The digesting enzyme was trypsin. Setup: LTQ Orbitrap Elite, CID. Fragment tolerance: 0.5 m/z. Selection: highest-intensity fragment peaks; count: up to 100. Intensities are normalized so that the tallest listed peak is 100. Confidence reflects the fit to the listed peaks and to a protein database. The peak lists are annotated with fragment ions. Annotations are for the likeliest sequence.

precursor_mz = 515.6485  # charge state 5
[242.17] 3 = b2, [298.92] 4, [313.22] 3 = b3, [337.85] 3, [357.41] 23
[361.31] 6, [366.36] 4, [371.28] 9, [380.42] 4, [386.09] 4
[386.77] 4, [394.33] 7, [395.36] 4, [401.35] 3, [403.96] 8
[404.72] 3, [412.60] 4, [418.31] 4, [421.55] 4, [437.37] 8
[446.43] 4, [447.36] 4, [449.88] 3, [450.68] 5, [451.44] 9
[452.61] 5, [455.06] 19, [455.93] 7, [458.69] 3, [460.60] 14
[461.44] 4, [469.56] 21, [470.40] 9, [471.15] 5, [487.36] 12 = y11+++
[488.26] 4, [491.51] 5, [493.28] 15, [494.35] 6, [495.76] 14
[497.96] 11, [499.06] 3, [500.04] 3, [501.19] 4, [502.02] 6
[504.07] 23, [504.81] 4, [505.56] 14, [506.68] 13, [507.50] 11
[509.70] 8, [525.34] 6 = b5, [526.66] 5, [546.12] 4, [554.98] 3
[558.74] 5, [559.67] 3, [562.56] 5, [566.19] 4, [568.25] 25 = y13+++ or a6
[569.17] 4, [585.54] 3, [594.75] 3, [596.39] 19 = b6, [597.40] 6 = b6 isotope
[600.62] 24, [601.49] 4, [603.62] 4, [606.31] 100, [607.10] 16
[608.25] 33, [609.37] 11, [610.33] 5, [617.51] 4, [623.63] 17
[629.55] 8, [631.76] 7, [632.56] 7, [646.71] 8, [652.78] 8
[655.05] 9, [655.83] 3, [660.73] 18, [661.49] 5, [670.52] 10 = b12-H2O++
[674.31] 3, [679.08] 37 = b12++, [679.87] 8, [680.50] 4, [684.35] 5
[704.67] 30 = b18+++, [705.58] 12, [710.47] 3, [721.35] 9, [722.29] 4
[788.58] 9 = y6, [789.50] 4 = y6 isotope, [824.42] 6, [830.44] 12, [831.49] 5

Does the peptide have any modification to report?
Yes, this peptide carries carbamidomethylation on C20.

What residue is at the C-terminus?
R = arginine.

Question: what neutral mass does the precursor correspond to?
2573.206 Da, calculated as (m/z − 1.00728) × 5.

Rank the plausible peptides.
1. KLAPDAYNNQIEYEHRAPEC(+57.02)R (90%)

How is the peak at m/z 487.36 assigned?
m/z 487.36, ion y11+++, the last 11 residues (IEYEHRAPECR), charge 3+.